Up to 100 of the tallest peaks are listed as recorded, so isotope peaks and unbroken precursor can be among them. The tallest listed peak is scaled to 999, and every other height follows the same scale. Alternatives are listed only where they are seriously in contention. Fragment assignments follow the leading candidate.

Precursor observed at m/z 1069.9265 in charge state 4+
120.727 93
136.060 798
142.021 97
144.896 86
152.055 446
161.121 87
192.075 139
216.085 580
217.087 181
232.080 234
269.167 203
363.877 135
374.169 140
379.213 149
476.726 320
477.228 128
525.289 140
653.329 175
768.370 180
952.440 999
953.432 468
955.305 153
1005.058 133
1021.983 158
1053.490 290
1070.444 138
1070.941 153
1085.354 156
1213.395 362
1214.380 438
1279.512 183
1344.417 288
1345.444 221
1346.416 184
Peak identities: none made
Likeliest peptide: no peptide assigned
Precursor neutral mass: 4275.677 Da

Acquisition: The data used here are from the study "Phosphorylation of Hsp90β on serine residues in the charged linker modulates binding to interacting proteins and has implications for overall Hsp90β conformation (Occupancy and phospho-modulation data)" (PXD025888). The sample under study is from Homo sapiens. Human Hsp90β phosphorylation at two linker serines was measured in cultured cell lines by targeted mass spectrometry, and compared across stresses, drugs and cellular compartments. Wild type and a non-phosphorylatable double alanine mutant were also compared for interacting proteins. Spectrometer: Orbitrap Fusion.